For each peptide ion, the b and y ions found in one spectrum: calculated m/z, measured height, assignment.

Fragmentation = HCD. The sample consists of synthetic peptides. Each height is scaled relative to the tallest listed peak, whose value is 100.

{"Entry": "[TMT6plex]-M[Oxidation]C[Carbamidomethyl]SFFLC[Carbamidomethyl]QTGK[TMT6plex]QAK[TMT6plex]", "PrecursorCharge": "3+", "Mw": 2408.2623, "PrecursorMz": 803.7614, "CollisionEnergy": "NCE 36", "ms2": [[376.2757, 100, "y1+"], [377.2056, 13, "b1+"], [447.3128, 49, "y2+"], [466.8183, 18, "y4++"], [495.3290, 44, "y5++"], [545.8528, 38, "y6++"], [575.3714, 53, "y3+"], [609.8821, 23, "y7++"], [689.8975, 41, "y8++"], [746.4395, 41, "y9++"], [819.9737, 34, "y10++"], [893.5079, 28, "y11++"], [918.4051, 20, "b5+"], [932.6293, 11, "y4+"], [937.0239, 67, "y12++"], [989.6508, 37, "y5+"], [1017.0392, 51, "y13++"], [1031.4891, 10, "b6+"], [1218.7571, 21, "y7+"], [1378.7877, 34, "y8+"], [1491.8717, 11, "y9+"], [1638.9402, 7, "y10+"]]}

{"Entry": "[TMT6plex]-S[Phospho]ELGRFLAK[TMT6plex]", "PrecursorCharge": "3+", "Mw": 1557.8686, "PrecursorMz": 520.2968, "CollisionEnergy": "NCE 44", "ms2": [[376.2757, 56, "y1+"], [397.1686, 10, "b1+"], [426.7125, 7, "b5++"], [432.2869, 3, "y5++"], [447.3128, 100, "y2+"], [460.7976, 13, "y6++"], [500.2467, 2, "b6++"], [517.3396, 37, "y7++"], [526.2112, 5, "b2+"], [556.7888, 2, "b7++"], [560.3969, 40, "y3+"], [581.8609, 9, "y8++"], [639.2952, 5, "b3+"], [696.3167, 3, "b4+"], [707.4653, 32, "y4+"], [920.5879, 1, "y6+"]]}

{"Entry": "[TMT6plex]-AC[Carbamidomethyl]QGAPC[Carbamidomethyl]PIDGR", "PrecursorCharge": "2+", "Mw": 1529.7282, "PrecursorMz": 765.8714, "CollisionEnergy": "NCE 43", "ms2": [[175.1190, 16, "y1+"], [232.1404, 100, "y2+"], [301.2073, 22, "b1+"], [347.1674, 6, "y3+"], [461.2380, 10, "b2+"], [557.3042, 6, "y5+"], [589.2966, 15, "b3+"], [646.3180, 26, "b4+"], [717.3551, 31, "b5+"], [814.4079, 11, "b6+"], [885.4247, 5, "y8+"], [942.4462, 8, "y9+"], [974.4385, 8, "b7+"]]}

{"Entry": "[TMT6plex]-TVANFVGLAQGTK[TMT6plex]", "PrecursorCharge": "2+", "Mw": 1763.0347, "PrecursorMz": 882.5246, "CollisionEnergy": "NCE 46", "ms2": [[331.2179, 100, "b1+"], [376.2757, 30, "y1+"], [430.2863, 61, "b2+"], [477.3234, 12, "y2+"], [501.3234, 48, "b3+"], [534.3448, 23, "y3+"], [615.3663, 70, "b4+"], [662.4034, 8, "y4+"], [717.4193, 3, "y12++"], [733.4406, 10, "y5+"], [762.4348, 25, "b5+"], [846.5247, 2, "y6+"], [861.5032, 7, "b6+"], [903.5461, 7, "y7+"], [918.5247, 14, "b7+"], [1031.6086, 2, "b8+"], [1102.6458, 1, "b9+"]]}

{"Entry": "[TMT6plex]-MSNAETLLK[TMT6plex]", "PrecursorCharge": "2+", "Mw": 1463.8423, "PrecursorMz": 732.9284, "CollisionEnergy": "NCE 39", "ms2": [[361.2107, 44, "b1+"], [376.2757, 100, "y1+"], [448.2427, 23, "b2+"], [489.3598, 39, "y2+"], [562.2856, 30, "b3+"], [602.4438, 19, "y3+"], [633.3228, 21, "b4+"], [703.4915, 23, "y4+"], [762.3654, 39, "b5+"], [832.5341, 11, "y5+"], [863.4130, 34, "b6+"], [903.5712, 9, "y6+"], [976.4971, 23, "b7+"], [1017.6142, 5, "y7+"], [1089.5812, 10, "b8+"], [1104.6462, 11, "y8+"]]}

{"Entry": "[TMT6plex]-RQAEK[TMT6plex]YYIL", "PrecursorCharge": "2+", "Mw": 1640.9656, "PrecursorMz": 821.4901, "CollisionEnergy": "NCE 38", "ms2": [[245.1860, 3, "y2+"], [386.2713, 24, "b1+"], [514.3299, 7, "b2+"], [536.3374, 24, "b5++"], [585.3670, 3, "b3+"], [617.8691, 46, "b6++"], [699.4007, 100, "b7++"], [714.4096, 23, "b4+"], [755.9427, 39, "b8++"], [928.5705, 9, "y5+"], [1128.6503, 4, "y7+"], [1234.7308, 3, "b6+"], [1256.7089, 8, "y8+"]]}

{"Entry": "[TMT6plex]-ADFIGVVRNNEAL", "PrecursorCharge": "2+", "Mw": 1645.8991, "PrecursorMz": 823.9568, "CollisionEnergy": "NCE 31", "ms2": [[301.2073, 25, "b1+"], [416.2343, 100, "b2+"], [544.3267, 16, "b8++"], [563.3027, 28, "b3+"], [601.3481, 6, "b9++"], [658.3696, 9, "b10++"], [676.3867, 22, "b4+"], [716.3686, 6, "y6+"], [722.8909, 41, "b11++"], [733.4082, 25, "b5+"], [758.4095, 22, "b12++"], [815.4370, 34, "y7+"], [832.4766, 31, "b6+"], [931.5450, 16, "b7+"], [971.5269, 22, "y9+"], [1084.6110, 9, "y10+"], [1231.6793, 34, "y11+"], [1346.7063, 9, "y12+"]]}

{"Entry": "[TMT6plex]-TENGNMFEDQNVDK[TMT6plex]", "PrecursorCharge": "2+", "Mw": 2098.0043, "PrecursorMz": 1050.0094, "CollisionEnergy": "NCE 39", "ms2": [[331.2179, 23, "b1+"], [376.2757, 100, "y1+"], [460.2605, 21, "b2+"], [491.3027, 24, "y2+"], [574.3034, 16, "b3+"], [590.3711, 9, "y3+"], [631.3249, 11, "b4+"], [704.4140, 12, "y4+"], [745.3678, 35, "b5+"], [876.4083, 18, "b6+"], [947.4995, 5, "y6+"], [1023.4767, 8, "b7+"], [1076.5421, 5, "y7+"], [1152.5193, 4, "b8+"], [1267.5463, 11, "b9+"]]}

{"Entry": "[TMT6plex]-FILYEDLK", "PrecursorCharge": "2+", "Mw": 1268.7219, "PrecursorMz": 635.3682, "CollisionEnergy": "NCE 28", "ms2": [[147.1128, 40, "y1+"], [260.1969, 100, "y2+"], [375.2238, 14, "y3+"], [377.2386, 5, "b1+"], [490.3227, 10, "b2+"], [504.2664, 4, "y4+"], [603.4067, 24, "b3+"], [667.3297, 3, "y5+"], [766.4701, 13, "b4+"], [780.4138, 2, "y6+"], [893.4979, 2, "y7+"], [895.5127, 14, "b5+"], [1010.5396, 78, "b6+"], [1123.6237, 16, "b7+"]]}